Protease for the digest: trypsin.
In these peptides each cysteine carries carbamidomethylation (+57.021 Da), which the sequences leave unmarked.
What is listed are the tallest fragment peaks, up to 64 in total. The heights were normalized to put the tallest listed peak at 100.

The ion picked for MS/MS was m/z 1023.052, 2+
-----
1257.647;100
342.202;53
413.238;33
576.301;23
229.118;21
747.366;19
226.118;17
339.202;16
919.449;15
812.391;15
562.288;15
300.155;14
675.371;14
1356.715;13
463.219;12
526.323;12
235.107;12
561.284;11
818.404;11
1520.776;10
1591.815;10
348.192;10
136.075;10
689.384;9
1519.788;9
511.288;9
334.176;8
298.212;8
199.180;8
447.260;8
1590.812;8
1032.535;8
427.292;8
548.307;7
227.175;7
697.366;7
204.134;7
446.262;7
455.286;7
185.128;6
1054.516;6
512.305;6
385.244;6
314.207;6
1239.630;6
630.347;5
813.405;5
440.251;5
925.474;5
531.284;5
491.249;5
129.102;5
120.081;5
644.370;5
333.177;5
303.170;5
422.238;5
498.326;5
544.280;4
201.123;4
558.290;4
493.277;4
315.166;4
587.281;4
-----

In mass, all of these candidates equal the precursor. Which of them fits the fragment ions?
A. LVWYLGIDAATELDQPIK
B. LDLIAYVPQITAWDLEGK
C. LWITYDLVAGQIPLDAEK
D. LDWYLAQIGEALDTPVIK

Answer: B
Compare the matched b and y ions: 0 for A, 17 for B, 0 for C and 2 for D.

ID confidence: 99%
Fragment annotation:
y1-H2O+ 129.10
imm(Y) 136.08
int IA 185.13
int LI-CO 199.18
a2+ 201.12
y2+ 204.13
int PQ 226.12
int LI 227.18
b2+ 229.12
int AY 235.11
int LIA 298.21
int LEG 300.16
a3+ 314.21
y3-H2O+ 315.17
y3+ 333.18
int AYV 334.18
int PQI 339.20
b3+ 342.20
int IAY 348.19
int DLIA 413.24
a4+ 427.29
int PQIT 440.25
y4+ 446.26
int IAYV 447.26
b4+ 455.29
a5+ 498.33
int PQITA 511.29
b5+ 526.32
y5+ 561.28
b6+ 689.38
int PQITAW 697.37
y6+ 747.37
y7+ 818.40
y8+ 919.45
y9+ 1032.54
y11-H2O+ 1239.63
y11+ 1257.65
y12+ 1356.72
y13+ 1519.79
y14+ 1590.81
y14+ 13C 1591.82